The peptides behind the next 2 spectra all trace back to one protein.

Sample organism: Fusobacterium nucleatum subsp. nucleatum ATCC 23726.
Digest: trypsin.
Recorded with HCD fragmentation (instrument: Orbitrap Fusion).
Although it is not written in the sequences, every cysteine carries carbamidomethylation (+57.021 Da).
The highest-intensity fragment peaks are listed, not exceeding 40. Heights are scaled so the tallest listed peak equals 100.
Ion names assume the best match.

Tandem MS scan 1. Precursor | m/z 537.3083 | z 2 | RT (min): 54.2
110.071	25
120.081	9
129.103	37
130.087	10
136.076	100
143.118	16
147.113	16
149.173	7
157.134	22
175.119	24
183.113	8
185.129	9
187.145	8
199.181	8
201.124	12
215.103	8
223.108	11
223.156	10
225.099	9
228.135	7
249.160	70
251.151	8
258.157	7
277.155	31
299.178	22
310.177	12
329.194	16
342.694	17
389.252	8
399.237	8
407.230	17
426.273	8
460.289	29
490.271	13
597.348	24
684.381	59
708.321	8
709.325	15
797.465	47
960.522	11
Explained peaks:
ion	m/z
imm H	110.07
imm Y	136.08
y1	175.12
LS-H2O internal	183.11
LS internal	201.12
SH internal	225.10
a2	249.16
b2	277.16
y5(2+)	299.18
y6(2+)	342.69
y3	389.25
y7(2+)	399.24
y4	460.29
y5	597.35
y6	684.38
y7	797.47
y8	960.52
Shortlist:
  LYLSHATIR [99%]

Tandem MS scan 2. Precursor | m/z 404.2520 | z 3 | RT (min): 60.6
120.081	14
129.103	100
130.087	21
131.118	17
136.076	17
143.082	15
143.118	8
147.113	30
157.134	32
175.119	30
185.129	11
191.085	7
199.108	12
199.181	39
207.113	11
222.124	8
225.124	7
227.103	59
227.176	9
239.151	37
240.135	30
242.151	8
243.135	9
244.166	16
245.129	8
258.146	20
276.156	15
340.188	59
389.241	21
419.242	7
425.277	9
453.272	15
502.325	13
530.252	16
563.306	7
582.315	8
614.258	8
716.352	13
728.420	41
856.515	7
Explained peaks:
ion	m/z
y1-H2O	129.10
y1-NH3	130.09
y1	147.11
a2	199.18
b2	227.18
y2-H2O	258.15
y2	276.16
PEI internal	340.19
y3	389.24
PEIL internal	453.27
y4	502.33
PEILE internal	582.32
y6	728.42
y7	856.52
Shortlist:
  LLQKPEILEK [99%]

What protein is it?
DNA 3'-5' helicase (pcrA, D5RAK1).

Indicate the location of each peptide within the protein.
LLQKPEILEK (198-207), LYLSHATIR (604-612).

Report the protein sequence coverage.
Out of 739 residues, 19; that is 3%.